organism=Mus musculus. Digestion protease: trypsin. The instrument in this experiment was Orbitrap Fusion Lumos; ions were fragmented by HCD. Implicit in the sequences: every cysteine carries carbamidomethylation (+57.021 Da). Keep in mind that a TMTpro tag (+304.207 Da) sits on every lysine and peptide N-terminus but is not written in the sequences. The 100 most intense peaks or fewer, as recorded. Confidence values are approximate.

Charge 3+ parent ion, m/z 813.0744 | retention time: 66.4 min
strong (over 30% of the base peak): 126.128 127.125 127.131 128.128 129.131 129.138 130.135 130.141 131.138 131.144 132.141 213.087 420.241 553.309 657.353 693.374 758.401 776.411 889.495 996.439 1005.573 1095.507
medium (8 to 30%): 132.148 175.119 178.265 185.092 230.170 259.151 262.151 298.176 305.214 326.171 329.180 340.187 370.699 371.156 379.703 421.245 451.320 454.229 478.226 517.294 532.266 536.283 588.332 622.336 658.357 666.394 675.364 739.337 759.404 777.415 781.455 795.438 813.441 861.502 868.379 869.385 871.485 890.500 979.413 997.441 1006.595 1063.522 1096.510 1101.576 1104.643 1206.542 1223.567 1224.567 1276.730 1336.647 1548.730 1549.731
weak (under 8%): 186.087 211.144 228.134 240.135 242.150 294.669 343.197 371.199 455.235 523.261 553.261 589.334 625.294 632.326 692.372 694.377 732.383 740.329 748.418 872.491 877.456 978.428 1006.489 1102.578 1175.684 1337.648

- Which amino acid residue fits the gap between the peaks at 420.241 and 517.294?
  That is a gap of 97.053, so it matches proline (P) (residue mass 97.053).

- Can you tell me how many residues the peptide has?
  Number of residues: 19.

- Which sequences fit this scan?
  DPASTLPDIQVQENFSESR [0.99]

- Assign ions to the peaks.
  reporter = 126.13 | reporter = 127.13 | reporter = 127.13 | reporter = 128.13 | reporter = 129.13 | reporter = 129.14 | reporter = 130.14 | reporter = 130.14 | reporter = 131.14 | reporter = 131.14 | reporter = 132.14 | reporter = 132.15 | y1 = 175.12 | int(PD-28) = 185.09 | int(LP) = 211.14 | int(PD) = 213.09 | int(QV) = 228.13 | int(IQ) = 242.15 | y2 = 262.15 | tag ion = 305.21 | int(LPD) = 326.17 | b1 = 420.24 | b1 M+1 = 421.25 | int(PDIQ) = 454.23 | int(PDIQ) M+1 = 455.24 | y4 = 478.23 | b2 = 517.29 | b3 = 588.33 | b3 M+1 = 589.33 | y5 = 625.29 | b4-18 = 657.35 | b4-18 M+1 = 658.36 | b4 = 675.36 | y6 = 739.34 | a5 = 748.42 | b5-18 = 758.40 | b5-18 M+1 = 759.40 | b5 = 776.41 | b5 M+1 = 777.42 | a6 = 861.50 | y7 = 868.38 | y7 M+1 = 869.39 | b6-18 = 871.49 | b6-18 M+1 = 872.49 | b6 = 889.50 | b6 M+1 = 890.50 | y8-18 = 978.43 | y8-17 = 979.41 | y8 = 996.44 | y8 M+1 = 997.44 | y9 = 1095.51 | y9 M+1 = 1096.51 | b8 = 1101.58 | b8 M+1 = 1102.58 | y10-17 = 1206.54 | y10 = 1223.57 | y10 M+1 = 1224.57 | y11 = 1336.65 | y11 M+1 = 1337.65 | y13 = 1548.73 | y13 M+1 = 1549.73

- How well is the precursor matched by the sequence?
  Error -3.3 ppm vs. calculated m/z 813.0771.